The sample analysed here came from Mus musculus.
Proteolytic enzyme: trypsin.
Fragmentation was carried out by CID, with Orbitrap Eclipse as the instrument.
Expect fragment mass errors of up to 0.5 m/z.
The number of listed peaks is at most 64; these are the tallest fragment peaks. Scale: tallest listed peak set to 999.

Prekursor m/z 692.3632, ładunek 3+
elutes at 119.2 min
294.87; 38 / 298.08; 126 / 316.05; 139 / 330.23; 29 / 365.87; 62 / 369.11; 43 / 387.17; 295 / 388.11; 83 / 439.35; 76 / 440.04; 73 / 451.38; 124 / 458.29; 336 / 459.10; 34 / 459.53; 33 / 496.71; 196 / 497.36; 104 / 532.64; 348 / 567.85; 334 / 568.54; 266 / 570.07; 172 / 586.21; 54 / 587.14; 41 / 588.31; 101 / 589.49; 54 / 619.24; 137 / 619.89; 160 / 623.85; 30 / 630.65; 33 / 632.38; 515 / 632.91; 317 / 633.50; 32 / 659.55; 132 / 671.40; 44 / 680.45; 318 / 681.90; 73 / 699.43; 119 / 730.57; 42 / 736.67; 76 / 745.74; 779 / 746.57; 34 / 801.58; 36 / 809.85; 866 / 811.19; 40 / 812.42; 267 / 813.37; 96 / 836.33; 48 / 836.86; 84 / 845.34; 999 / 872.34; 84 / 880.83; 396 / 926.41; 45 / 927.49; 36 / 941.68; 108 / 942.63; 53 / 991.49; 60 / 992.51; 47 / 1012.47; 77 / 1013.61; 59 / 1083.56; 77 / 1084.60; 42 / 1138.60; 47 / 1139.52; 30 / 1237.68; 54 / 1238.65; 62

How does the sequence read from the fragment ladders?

With a charge of 3+, the precursor at m/z 692.3632 amounts to 2074.068 Da as a neutral molecule.

Beginning at water plus a proton (19.018), read the y ions from the C-terminus:
y1 451.38: +432.36 = K(+304.21)
y2 588.31: +136.93 = H
y3 659.55: +71.24 = A
y4 730.57: +71.02 = A
Subtract the last y ion from the whole peptide (MH+): 1344.51 = a stretch that the mass alone does not identify

b ions in order from the N-terminus, measured from a proton (1.007):
b? 316.05: +315.04 = tentatively E + W, order unknown
b? 387.17: +71.12 = A
b? 458.29: +71.12 = A
b? 586.21: +127.92 = Q
b? 699.43: +113.22 = L/I
b? 812.42: +112.99 = L/I
b? 941.68: +129.26 = E
b? 1012.47: +70.79 = A
b? 1083.56: +71.09 = A

Across the two ladders, b 1083.56 to the complement of y 730.57: 261.95 = tentatively D + F, or D + M(+15.99), or M + M, or V + Y, order unknown

These steps get as far as (315.04 Da)AAQLLEAA(261.95 Da)AAHK[TMTpro], leaving the gaps open. L is written for L/I.

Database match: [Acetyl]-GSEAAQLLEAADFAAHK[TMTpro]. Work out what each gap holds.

315.04: [Acetyl]-GSE, 315.107 by calculation
261.95: DF, 262.095 by calculation
Peptide mass: 2074.066 Da (calculated).

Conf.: 99%
Interpreted peaks:
- 451.38: y1 +K[TMTpro]
- 588.31: y2 +H
- 294.87: y2²⁺
- 659.55: y3 +A
- 330.23: y3²⁺
- 730.57: y4 +A
- 365.87: y4²⁺
- 439.35: y5²⁺ +F
- 532.64: y7²⁺ +AD
- 567.85: y8²⁺ +A
- 632.38: y9²⁺ +E
- 745.74: y11²⁺ +LL
- 809.85: y12²⁺ +Q
- 845.34: y13²⁺ +A
- 880.83: y14²⁺ +A
- 316.05: b3 +[Acetyl]-GSE
- 387.17: b4 +A
- 458.29: b5 +A
- 586.21: b6 +Q
- 699.43: b7 +L
- 812.42: b8 +L
- 941.68: b9 +E
- 1012.47: b10 +A
- 1083.56: b11 +A
- 298.08: b3-H2O
- 369.11: b4-H2O
- 388.11: b4 M+1
- 459.10: b5 M+1
- 813.37: b8 M+1
- 942.63: b9 M+1
- 1013.61: b10 M+1
- 1084.60: b11 M+1